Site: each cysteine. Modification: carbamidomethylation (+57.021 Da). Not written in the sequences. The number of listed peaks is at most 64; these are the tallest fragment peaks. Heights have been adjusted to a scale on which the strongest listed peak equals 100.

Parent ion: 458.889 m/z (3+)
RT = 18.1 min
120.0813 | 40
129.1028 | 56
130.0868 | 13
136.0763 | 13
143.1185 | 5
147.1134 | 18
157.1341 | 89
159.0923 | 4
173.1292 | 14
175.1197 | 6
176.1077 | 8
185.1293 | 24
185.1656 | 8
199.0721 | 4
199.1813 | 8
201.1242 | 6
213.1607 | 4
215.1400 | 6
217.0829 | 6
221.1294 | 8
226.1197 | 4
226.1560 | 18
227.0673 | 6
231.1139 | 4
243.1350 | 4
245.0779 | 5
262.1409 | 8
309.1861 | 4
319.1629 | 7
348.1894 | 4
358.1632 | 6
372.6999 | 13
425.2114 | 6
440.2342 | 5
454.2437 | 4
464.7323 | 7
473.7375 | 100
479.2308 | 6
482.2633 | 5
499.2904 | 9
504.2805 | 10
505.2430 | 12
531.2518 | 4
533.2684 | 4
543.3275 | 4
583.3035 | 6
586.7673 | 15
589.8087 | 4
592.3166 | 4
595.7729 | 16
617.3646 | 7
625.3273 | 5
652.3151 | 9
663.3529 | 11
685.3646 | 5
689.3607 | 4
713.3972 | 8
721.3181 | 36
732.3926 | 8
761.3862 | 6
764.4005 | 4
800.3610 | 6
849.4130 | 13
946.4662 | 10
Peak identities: 129.1028 (y1-H2O), 130.0868 (y1-NH3), 147.1134 (y1), 157.1341 (a2), 159.0923 (W immonium), 185.1293 (b2), 199.0721 (int. SE-H2O), 215.1400 (int. LE-CO), 217.0829 (int. SE), 226.1560 (int. PK), 227.0673 (int. ED-H2O), 243.1350 (int. LE), 245.0779 (int. ED), 262.1409 (y2), 319.1629 (y3), 358.1632 (int. LED), 425.2114 (y7(2+)), 464.7323 (y8-H2O(2+)), 473.7375 (y8(2+)), 505.2430 (y4), 531.2518 (y9(2+)), 586.7673 (y10-H2O(2+)), 595.7729 (y10(2+)), 652.3151 (y11(2+)), 721.3181 (y6), 849.4130 (y7), 946.4662 (y8)
Interpretation: ALEDPKSEWGDK
Certainty: almost certain
Mods: none; Calculated monoisotopic mass: 1373.6463 Da; Explained intensity: 65%; Backbone bonds with an ion: 10 of 11; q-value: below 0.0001

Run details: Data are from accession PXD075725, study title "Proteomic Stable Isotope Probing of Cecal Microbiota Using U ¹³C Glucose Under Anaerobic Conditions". Sample conditions: organism: mouse cecal microbiota; treatment: 100% U-13C glucose labelling; medium: deoxygenated M9 medium with 0.3 g/L sodium thioglycolate; setting: anaerobic incubation. The proteins were cleaved with trypsin. Instrument and fragmentation method: Orbitrap Fusion Lumos, HCD.